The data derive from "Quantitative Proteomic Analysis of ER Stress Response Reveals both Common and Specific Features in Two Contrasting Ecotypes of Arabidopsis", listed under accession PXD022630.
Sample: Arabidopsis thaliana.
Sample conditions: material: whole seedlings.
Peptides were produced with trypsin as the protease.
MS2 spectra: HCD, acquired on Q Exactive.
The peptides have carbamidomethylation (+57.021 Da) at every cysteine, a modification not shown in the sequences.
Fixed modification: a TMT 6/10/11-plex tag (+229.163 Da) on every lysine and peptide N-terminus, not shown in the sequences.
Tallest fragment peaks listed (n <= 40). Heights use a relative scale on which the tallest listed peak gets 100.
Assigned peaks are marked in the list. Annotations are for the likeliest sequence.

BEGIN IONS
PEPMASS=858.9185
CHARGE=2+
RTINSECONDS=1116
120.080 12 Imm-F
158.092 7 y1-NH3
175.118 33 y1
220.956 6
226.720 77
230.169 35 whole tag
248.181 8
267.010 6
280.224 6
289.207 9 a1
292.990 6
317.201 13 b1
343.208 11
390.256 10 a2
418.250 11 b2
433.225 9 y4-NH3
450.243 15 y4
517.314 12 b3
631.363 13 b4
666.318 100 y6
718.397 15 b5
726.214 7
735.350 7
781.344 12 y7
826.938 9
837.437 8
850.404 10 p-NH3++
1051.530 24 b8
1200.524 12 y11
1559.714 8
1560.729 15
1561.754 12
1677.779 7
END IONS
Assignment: STVNSFAN(deam)SEGAFR 0.99
Modifications: deamidation on N8; Calculated monoisotopic mass: 1715.8318 Da; Error: -5.4 ppm; Share of listed intensity explained: 65%; Backbone bonds with an ion: 9 of 13; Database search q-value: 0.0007; Protein: Peroxidase 45 (PER45, Q96522); Residues: 281-294; Organism: Arabidopsis thaliana